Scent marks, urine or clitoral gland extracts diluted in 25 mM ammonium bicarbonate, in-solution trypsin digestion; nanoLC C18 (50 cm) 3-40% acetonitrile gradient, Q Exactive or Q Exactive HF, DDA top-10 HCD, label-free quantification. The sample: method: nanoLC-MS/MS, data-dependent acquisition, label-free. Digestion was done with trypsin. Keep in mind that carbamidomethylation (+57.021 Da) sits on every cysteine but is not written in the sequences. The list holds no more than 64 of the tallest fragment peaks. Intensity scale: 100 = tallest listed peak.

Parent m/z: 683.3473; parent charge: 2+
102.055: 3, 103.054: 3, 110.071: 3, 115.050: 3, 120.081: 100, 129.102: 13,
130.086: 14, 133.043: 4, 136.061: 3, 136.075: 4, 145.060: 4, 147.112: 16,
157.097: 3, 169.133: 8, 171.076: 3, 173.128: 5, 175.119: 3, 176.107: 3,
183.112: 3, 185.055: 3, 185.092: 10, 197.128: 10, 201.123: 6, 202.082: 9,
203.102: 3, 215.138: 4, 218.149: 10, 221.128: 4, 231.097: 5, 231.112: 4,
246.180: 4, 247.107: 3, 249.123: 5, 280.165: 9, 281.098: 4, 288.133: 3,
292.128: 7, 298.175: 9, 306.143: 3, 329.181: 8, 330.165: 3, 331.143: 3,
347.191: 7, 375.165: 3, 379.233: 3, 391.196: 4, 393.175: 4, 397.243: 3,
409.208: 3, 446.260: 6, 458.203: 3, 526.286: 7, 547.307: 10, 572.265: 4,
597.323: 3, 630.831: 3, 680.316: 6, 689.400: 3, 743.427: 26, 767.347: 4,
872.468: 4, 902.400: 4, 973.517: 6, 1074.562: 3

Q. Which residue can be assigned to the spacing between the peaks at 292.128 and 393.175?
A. Observed difference: 101.047. Matching residue: threonine (T). Residue mass: 101.048.

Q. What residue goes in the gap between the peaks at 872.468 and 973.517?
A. Measured gap 101.049 versus residue mass 101.048: a match to threonine (T).

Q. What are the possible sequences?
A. SGFTTEPVTVEAK
Chance of being right: 0.99
Could also be: -

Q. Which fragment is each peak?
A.
F immonium	120.08
y7	743.43
y1	147.11
y1-NH3	130.09
y1-H2O	129.10
y2	218.15
internal TT-H2O	185.09
y5	547.31
internal PV	197.13
internal PVT	298.18
internal PVT-H2O	280.17
y3-H2O	329.18
internal PV-CO	169.13
b3	292.13
internal PVTVE	526.29
y3	347.19
y2-NH3	201.12
y4	446.26
y9	973.52
internal TE	231.10
internal FT	249.12
b2	145.06
internal FT-H2O	231.11
b4	393.18
y8	872.47
internal FT-CO	221.13
b4-H2O	375.17
y3-NH3	330.17
internal GFT-H2O	288.13
internal TT	203.10
internal PVTV	397.24
y12-H2O 2+	630.83
E immonium	102.06
y10	1074.56
internal GFT	306.14
internal PVTVEA	597.32